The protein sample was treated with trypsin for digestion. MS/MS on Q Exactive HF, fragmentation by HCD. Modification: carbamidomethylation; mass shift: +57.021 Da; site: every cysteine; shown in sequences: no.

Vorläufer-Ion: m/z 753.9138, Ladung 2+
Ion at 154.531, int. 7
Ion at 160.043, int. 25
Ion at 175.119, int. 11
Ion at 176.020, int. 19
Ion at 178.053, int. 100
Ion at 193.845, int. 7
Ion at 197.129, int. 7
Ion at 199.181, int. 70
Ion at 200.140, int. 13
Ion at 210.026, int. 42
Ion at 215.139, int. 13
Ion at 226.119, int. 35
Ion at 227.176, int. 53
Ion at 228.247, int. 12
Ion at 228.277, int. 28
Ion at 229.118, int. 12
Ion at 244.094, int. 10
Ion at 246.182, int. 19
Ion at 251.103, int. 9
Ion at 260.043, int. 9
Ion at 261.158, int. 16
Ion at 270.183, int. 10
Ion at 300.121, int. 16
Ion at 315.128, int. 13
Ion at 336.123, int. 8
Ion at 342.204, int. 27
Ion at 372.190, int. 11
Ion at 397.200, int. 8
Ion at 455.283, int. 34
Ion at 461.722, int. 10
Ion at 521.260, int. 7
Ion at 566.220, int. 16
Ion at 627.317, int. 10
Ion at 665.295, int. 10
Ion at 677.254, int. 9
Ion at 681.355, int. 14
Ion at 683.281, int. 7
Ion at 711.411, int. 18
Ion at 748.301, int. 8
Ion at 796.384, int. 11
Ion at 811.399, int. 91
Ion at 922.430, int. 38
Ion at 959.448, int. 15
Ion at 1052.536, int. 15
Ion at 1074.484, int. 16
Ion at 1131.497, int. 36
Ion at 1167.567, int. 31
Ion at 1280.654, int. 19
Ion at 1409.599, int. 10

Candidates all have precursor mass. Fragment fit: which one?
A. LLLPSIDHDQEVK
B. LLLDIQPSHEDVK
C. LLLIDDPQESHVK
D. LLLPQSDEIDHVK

B, namely LLLDIQPSHEDVK. Matched fragment ions of the b and y series: 4 for A, 8 for B, 4 for C and 4 for D.

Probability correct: 0.99
Ion assignments: 199.181 a(2), 227.176 b(2), 246.182 y(2), 342.204 internal LLD, 397.200 y(7)-H2O++, 455.283 b(4), 461.722 y(8)-NH3++, 566.220 internal PSHED, 627.317 y(5), 665.295 internal PSHEDV, 811.399 y(7), 922.430 y(8)-NH3, 1052.536 y(9), 1167.567 y(10), 1280.654 y(11)
Further peaks fit a co-eluting peptide: VDYGDYDELYTR/2 at m/z 754.83, with 175.119 y(1), 681.355 y(5), 796.384 y(6), 959.448 y(7), 1074.484 y(8), 1131.497 y(9), 1409.599 y(11)